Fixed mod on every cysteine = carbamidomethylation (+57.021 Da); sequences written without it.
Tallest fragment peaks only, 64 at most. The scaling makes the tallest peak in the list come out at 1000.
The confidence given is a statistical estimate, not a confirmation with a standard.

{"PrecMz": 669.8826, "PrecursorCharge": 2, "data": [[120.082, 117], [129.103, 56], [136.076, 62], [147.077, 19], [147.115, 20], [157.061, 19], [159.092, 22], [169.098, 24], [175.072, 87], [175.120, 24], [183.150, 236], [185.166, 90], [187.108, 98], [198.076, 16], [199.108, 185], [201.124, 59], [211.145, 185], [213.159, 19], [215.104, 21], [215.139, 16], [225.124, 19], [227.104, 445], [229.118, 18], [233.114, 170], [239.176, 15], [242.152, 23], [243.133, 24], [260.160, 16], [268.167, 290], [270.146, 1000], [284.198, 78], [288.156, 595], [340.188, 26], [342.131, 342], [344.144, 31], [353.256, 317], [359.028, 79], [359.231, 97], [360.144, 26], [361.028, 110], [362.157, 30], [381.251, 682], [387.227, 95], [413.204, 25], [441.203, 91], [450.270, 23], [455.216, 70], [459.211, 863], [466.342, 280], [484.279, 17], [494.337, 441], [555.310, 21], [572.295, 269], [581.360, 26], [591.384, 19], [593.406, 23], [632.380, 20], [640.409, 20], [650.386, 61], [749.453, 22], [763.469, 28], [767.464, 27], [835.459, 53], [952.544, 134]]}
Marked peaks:
233.114 y2
362.157 y3
459.211 y4
572.295 y5
952.544 y9
175.072 b2
288.156 b3
387.227 b4
484.279 b5
767.464 b8
215.104 y2-18
344.144 y3-18
441.203 y4-18
157.061 b2-18
270.146 b3-18
749.453 b8-18
147.077 a2
260.160 a3
359.231 a4
183.150 internal PI-28
185.166 internal LV-28
199.108 internal PE-28
201.124 internal SL
211.145 internal PI
213.159 internal LV
227.104 internal PE
268.167 internal PIG
284.198 internal IGL
340.188 internal LPE
342.131 internal PED
381.251 internal PIGL
455.216 internal LPED
494.337 internal PIGLL
Suggested sequence: SSLVPIGLLPEDV, 0.99
Modifications: none | Molecular formula: C61H103N13O20 | Backbone bonds with an ion: 8 of 12 | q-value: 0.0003 | Precursor neutral mass: 1337.751 Da

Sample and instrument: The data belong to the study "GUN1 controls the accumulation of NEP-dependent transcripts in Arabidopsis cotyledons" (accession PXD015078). Sample source (organism): Arabidopsis thaliana. The sample: strain: Col-0; genotype: wild type; material: seedlings (cotyledons); treatment: none (no lincomycin); time: 6 days after sowing; extract: soluble protein fraction. Enzyme used for proteolysis: trypsin. MS used: Q Exactive.